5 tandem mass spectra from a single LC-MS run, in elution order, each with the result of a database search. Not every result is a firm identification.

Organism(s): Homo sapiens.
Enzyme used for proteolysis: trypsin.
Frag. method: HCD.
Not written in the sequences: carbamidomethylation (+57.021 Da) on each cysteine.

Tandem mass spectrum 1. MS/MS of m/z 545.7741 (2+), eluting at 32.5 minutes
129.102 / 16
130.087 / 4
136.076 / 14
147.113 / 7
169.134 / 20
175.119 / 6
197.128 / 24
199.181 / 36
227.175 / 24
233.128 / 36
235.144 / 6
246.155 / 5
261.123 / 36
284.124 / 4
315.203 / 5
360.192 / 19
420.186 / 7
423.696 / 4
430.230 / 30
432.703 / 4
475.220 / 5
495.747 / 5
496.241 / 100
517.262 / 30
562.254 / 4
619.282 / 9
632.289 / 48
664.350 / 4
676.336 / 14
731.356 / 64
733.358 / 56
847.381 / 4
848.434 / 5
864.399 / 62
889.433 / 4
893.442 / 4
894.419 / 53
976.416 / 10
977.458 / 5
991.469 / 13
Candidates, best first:
  VPYVN[Deamidated]SPGEK (prob. 99%)
Bond coverage: 7 of 9
Annotated peaks: [(129.102, "y1-H2O"), (130.087, "y1-NH3"), (136.076, "immonium Y"), (147.113, "y1"), (169.134, "a2"), (197.128, "b2"), (233.128, "internal PY-CO"), (261.123, "internal PY"), (284.124, "internal PGE"), (360.192, "b3"), (430.230, "y4"), (475.220, "internal PYVN[Deamidated]"), (496.241, "y9^2"), (517.262, "y5"), (562.254, "internal PYVN[Deamidated]S"), (632.289, "y6"), (731.356, "y7"), (894.419, "y8"), (991.469, "y9")]

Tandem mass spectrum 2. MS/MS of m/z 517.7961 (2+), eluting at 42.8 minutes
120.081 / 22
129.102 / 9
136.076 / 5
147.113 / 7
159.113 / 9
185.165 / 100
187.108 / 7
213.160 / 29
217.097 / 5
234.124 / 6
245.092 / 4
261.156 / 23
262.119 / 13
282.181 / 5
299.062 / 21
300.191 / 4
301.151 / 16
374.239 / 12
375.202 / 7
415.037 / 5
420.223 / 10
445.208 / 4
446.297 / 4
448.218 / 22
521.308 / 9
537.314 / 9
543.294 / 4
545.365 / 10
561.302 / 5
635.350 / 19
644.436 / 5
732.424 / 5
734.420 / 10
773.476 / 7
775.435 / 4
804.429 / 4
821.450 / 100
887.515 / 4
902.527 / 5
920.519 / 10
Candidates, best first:
  LVSVNFINK as its M+1 isotope (prob. 90%)
Bond coverage: 8 of 8
Annotated peaks: [(120.081, "immonium F"), (129.102, "y1-H2O"), (147.113, "y1"), (159.113, "internal VS-CO"), (185.165, "a2"), (187.108, "internal VS"), (213.160, "b2"), (234.124, "internal NF-CO"), (261.156, "y2"), (262.119, "internal NF"), (282.181, "b3-H2O"), (300.191, "b3"), (301.151, "internal SVN"), (374.239, "y3"), (375.202, "internal NFI"), (448.218, "internal SVNF"), (521.308, "y4"), (635.350, "y5"), (734.420, "y6"), (804.429, "y7-NH3"), (821.450, "y7"), (920.519, "y8")]

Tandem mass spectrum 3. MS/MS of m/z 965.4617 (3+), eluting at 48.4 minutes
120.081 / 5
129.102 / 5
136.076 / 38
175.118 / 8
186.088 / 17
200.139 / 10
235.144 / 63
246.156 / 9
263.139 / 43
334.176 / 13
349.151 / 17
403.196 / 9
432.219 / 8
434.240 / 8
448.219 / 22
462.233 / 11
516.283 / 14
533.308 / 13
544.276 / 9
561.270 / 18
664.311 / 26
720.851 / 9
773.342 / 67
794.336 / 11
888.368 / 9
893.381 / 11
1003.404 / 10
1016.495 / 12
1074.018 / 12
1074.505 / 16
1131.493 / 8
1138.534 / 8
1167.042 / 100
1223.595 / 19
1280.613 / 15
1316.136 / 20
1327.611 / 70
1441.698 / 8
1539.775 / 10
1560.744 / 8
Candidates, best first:
  VYANIGEDTYDIVIPVKDDPDEGEAR as its M+1 isotope (prob. 90%)
Bond coverage: 17 of 25
Annotated peaks: [(136.076, "immonium Y"), (175.118, "y1"), (186.088, "internal AN"), (235.144, "a2"), (246.156, "y2"), (263.139, "b2"), (334.176, "b3"), (349.151, "internal YAN"), (432.219, "y4"), (448.219, "b4"), (462.233, "internal YANI"), (544.276, "b5-NH3"), (561.270, "y5"), (664.311, "y12^2"), (720.851, "y13^2"), (773.342, "y7"), (888.368, "y8"), (1003.404, "y9"), (1016.495, "y18^2"), (1074.018, "y19^2"), (1131.493, "y10"), (1138.534, "y20^2"), (1223.595, "y22^2"), (1280.613, "y23^2"), (1316.136, "y24^2"), (1327.611, "y12"), (1539.775, "y14")]

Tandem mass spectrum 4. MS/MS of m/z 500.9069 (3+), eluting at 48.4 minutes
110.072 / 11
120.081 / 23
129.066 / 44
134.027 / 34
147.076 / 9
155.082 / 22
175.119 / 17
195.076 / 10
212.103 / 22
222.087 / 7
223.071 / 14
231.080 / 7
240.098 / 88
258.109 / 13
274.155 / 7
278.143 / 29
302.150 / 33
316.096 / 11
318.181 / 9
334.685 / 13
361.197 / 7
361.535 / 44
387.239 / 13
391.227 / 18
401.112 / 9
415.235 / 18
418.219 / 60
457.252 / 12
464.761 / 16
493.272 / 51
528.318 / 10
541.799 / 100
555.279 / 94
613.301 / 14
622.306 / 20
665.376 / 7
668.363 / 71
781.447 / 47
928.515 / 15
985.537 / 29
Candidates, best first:
  EQ[Deamidated]CPGFLLHGWR (prob. 75%)
  EQCPGFLLHGWR as its M+1 isotope (prob. 20%)
Either deamidation, or the instrument picked a heavier isotope.
Annotated peaks (best match): [(110.072, "immonium H"), (120.081, "immonium F"), (155.082, "internal PG"), (175.119, "y1"), (278.143, "y4^2"), (302.150, "internal PGF"), (318.181, "internal GFL"), (334.685, "y5^2"), (361.197, "y2"), (361.535, "y9^3"), (391.227, "y6^2"), (401.112, "b3-H2O"), (415.235, "internal PGFL"), (418.219, "y3"), (464.761, "y7^2"), (493.272, "y8^2"), (528.318, "internal PGFLL"), (541.799, "y9^2"), (555.279, "y4"), (613.301, "y10-NH3^2"), (665.376, "internal PGFLLH"), (668.363, "y5"), (781.447, "y6"), (928.515, "y7"), (985.537, "y8")]

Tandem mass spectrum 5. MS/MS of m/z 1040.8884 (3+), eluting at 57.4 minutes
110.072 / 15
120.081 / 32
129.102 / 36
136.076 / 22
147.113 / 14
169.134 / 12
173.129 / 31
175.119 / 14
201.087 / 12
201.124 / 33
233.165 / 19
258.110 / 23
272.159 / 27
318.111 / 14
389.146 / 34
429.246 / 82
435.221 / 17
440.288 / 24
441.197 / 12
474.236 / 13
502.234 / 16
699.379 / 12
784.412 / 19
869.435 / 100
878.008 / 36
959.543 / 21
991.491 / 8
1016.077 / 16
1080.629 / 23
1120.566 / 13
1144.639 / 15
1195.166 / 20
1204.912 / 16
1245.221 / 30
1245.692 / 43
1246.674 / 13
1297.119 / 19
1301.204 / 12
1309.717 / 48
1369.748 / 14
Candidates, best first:
  MGEAIETTQQLYPSLLERNPNLLFTLK as its M+1 isotope (prob. 85%)
  something else (prob. 15%)
Bond coverage: 7 of 26
Annotated peaks: [(120.081, "immonium F"), (129.102, "y1-H2O"), (136.076, "immonium Y"), (147.113, "y1"), (258.110, "internal GEA"), (318.111, "b3"), (389.146, "b4"), (474.236, "a5"), (502.234, "b5"), (878.008, "y15^2"), (959.543, "y16^2"), (1016.077, "y17^2"), (1301.204, "y22-NH3^2"), (1309.717, "y22^2")]